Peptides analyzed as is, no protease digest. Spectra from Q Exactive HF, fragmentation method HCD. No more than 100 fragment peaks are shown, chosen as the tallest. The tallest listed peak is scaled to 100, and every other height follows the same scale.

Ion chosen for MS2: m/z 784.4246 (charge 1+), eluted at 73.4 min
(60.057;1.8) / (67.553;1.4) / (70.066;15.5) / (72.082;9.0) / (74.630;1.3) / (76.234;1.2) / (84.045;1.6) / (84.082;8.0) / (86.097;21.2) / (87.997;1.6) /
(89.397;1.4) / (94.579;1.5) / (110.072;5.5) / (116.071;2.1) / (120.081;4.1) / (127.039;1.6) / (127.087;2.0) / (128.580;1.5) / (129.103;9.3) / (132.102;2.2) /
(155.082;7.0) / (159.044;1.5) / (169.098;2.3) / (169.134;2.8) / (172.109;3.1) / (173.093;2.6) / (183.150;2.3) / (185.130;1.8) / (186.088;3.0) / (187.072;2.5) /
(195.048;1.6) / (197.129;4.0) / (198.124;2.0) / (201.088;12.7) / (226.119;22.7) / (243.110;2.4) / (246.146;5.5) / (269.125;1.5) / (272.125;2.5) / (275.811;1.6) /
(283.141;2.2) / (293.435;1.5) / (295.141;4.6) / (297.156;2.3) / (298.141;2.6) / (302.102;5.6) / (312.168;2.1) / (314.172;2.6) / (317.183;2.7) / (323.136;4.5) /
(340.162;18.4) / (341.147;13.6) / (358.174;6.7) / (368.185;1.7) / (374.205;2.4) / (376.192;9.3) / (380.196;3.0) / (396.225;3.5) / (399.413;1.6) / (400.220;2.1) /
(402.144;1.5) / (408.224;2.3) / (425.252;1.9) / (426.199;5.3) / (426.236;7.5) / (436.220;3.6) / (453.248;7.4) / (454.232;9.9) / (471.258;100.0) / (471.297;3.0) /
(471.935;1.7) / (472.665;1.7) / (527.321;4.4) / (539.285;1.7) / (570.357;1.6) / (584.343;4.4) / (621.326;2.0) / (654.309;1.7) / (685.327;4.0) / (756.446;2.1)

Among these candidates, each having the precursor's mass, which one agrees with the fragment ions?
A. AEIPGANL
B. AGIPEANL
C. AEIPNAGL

Pick A, AEIPGANL. b and y ions matched: 9 for A, 4 for B and 6 for C.

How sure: 95%
Labelled peaks: 132.102 = y1, 246.146 = y2, 317.183 = y3, 374.205 = y4, 471.258 = y5, 584.343 = y6, 201.088 = b2, 314.172 = b3, 539.285 = b6, 454.232 = y5-17, 173.093 = a2, 127.087 = int PG-28, 155.082 = int PG, 186.088 = int AN, 226.119 = int PGA, 243.110 = int GAN, 340.162 = int PGAN, 70.066 = imm. P, 84.045 = imm. E-18, 86.097 = imm. L/I